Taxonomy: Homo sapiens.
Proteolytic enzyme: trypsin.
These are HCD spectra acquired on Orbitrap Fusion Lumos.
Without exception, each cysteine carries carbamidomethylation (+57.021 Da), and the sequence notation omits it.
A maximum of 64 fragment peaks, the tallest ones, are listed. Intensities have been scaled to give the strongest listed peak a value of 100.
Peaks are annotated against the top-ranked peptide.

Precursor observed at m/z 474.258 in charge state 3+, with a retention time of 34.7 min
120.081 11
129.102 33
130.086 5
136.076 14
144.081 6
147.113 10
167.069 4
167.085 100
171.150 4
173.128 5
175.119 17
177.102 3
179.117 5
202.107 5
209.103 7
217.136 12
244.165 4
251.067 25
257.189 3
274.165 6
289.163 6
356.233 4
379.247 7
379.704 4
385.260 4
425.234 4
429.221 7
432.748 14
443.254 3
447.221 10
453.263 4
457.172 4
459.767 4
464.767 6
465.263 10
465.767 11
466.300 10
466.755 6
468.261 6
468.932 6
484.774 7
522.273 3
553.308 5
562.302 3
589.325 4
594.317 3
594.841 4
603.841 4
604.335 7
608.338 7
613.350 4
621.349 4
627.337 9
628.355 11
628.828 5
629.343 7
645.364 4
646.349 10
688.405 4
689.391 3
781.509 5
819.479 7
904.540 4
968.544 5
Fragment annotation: y1 +R (175.119), y4 +ISM(ox) (522.273), y5 +V (621.349), y6(2+) +H (379.704), y8 +PL (968.544), y8(2+) (484.774), y9(2+) +H (553.308), y11(2+) +LA (645.364), y8-CH4SO (904.540), a2 (217.136), precursor-H2O(3+) (468.261)
Putative peptide: MLAHPLHVISM(ox)R
Probability correct: 90%
Modifications: oxidation on M11
Calculated mass: 1419.7479 Da
Precursor neutral mass: 1419.752 Da
Stretches of unproven order: L2-A3, P5-L6, I9-M11